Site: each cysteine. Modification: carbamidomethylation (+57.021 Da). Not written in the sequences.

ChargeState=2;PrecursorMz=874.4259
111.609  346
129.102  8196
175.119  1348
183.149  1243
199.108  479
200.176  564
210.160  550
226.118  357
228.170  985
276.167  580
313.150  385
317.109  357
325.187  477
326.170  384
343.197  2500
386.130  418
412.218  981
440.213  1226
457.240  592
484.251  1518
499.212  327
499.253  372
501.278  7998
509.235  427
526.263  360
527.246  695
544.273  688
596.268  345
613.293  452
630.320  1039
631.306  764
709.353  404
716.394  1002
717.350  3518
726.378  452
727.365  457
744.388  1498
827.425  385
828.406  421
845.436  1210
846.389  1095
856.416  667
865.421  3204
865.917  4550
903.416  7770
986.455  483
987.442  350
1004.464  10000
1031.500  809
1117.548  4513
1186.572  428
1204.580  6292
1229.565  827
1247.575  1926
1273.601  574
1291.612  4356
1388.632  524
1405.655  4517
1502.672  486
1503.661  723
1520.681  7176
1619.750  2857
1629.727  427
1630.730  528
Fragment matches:
m/z 175.12: y1
m/z 200.18: a2
m/z 210.16: b2-H2O
m/z 226.12: int. PQ
m/z 228.17: b2
m/z 276.17: y2
m/z 317.11: int. DNS
m/z 325.19: b3-H2O
m/z 326.17: b3-NH3
m/z 343.20: b3
m/z 440.21: b4-NH3
m/z 457.24: b4
m/z 484.25: y4-NH3
m/z 501.28: y4
m/z 526.26: b5-H2O
m/z 527.25: b5-NH3
m/z 544.27: b5
m/z 613.29: b6-H2O
m/z 630.32: y5
m/z 631.31: b6
m/z 716.39: a7
m/z 717.35: y6
m/z 726.38: b7-H2O
m/z 727.37: b7-NH3
m/z 744.39: b7
m/z 827.43: b8-H2O
m/z 828.41: b8-NH3
m/z 845.44: b8
m/z 846.39: y7
m/z 865.42: parent-H2O++
m/z 865.92: parent-NH3++
m/z 903.42: y8
m/z 986.46: y9-H2O
m/z 987.44: y9-NH3
m/z 1004.46: y9
m/z 1031.50: b10
m/z 1117.55: y10
m/z 1186.57: y11-H2O
m/z 1204.58: y11
m/z 1229.57: b12-H2O
m/z 1247.58: b12
m/z 1273.60: y12-H2O
m/z 1291.61: y12
m/z 1388.63: y13-NH3
m/z 1405.66: y13
m/z 1502.67: y14-H2O
m/z 1503.66: y14-NH3
m/z 1520.68: y14
m/z 1619.75: y15
Proposed sequence: KVDNSSLTGESEPQTR
How sure: 99%
PTMs: none | Mass error: -0.7 ppm | Share of listed intensity explained: 86% | Cleavages seen: 14 of 15 | Observed mass: 1746.837 Da | Peptide ends: one end was not made by the enzyme | Stretches of unproven order: P13-Q14

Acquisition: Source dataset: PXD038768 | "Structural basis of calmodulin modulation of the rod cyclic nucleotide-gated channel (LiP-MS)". The biological material was derived from Bos taurus. Digestion protease: trypsin. The fragmentation method was HCD, and the measurements were made on Orbitrap Exploris 480.